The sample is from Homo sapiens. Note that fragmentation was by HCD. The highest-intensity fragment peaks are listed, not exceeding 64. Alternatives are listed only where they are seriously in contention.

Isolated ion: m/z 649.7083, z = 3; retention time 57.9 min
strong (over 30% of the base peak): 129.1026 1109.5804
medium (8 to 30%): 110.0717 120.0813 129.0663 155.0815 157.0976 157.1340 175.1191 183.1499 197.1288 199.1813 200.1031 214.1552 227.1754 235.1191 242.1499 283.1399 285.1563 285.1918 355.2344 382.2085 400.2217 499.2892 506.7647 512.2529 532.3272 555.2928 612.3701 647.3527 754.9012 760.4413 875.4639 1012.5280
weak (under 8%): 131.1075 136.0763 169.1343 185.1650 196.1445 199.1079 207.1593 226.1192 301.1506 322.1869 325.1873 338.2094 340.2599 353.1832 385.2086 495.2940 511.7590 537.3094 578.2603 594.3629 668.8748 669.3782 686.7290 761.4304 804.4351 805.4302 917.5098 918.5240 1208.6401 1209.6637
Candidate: LLLVGDKVPHDLDMLLR
Posterior probability: 0.99
Formula: C88H151N23O24S; Theoretical neutral mass: 1946.1023 Da; Intensity explained: 58%; Cleavages seen: 13 of 16; Source protein: Phospholipid transfer protein (PLTP, P55058); Protein positions: 288-304; Protein's organism: Homo sapiens; Measured neutral mass: 1946.103 Da
Annotation: 110.0717 -> imm H, 129.1026 -> VG-CO internal, 157.0976 -> VG internal, 169.1343 -> VP-CO internal, 175.1191 -> y(1), 197.1288 -> VP internal, 199.1813 -> a(2), 227.1754 -> b(2), 235.1191 -> PH internal, 301.1506 -> GDK internal, 340.2599 -> b(3), 385.2086 -> LVGD internal, 400.2217 -> VGDK internal, 506.7647 -> y(8)++, 532.3272 -> y(4), 555.2928 -> y(9)++, 578.2603 -> PHDLD internal, 647.3527 -> y(5), 668.8748 -> y(11)++, 754.9012 -> y(13)++, 760.4413 -> y(6), 804.4351 -> y(14)++, 875.4639 -> y(7), 917.5098 -> y(16)++, 1012.5280 -> y(8), 1109.5804 -> y(9), 1208.6401 -> y(10)